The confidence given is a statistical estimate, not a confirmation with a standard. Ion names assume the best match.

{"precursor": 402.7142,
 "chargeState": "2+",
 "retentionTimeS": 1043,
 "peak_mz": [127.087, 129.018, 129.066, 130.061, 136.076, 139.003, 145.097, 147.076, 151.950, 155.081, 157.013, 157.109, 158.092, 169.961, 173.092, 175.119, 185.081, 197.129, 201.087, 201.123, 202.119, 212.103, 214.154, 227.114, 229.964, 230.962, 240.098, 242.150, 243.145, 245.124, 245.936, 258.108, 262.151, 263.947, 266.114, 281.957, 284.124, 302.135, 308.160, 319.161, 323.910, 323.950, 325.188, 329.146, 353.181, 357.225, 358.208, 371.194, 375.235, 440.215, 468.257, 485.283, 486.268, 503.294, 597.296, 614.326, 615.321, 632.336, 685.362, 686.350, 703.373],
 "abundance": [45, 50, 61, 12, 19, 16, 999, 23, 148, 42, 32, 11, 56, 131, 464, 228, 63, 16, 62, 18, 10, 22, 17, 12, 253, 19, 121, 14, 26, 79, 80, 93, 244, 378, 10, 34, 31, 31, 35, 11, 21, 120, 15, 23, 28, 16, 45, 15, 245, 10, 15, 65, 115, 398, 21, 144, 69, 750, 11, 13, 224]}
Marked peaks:
| m/z | ion |
|---|---|
| 145.097 | a2+ |
| 632.336 | y5+ |
| 173.092 | b2+ |
| 503.294 | y4+ |
| 375.235 | y3+ |
| 262.151 | y2+ |
| 175.119 | y1+ |
| 703.373 | y6+ |
| 614.326 | y5-H2O+ |
| 240.098 | int(EQ-H2O) |
| 486.268 | y4-NH3+ |
| 258.108 | int(EQ) |
| 245.124 | y2-NH3+ |
| 485.283 | y4-H2O+ |
| 201.087 | int(AE) |
| 158.092 | y1-NH3+ |
| 358.208 | y3-NH3+ |
| 155.081 | b2-H2O+ |
| 308.160 | y5-NH3++ |
| 302.135 | b3+ |
| 284.124 | b3-H2O+ |
| 353.181 | int(EQL-H2O) |
| 243.145 | y4-H2O++ |
| 329.146 | int(AEQ) |
| 201.123 | int(LS) |
| 214.154 | int(QL-CO) |
| 357.225 | y3-H2O+ |
| 371.194 | int(EQL) |
| 242.150 | int(QL) |
| 686.350 | y6-NH3+ |
| 157.109 | y1-H2O+ |
| 685.362 | y6-H2O+ |
Putative peptide: TAEQLSR
Chance of being right: 99%
Elemental formula: C32H57N11O13
Error: +0.1 ppm
Explained intensity: 73%
Bond coverage: 6 of 6
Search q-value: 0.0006
Observed mass: 803.414 Da

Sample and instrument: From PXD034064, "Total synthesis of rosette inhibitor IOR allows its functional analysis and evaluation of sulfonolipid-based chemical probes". Protein digestion was performed with trypsin.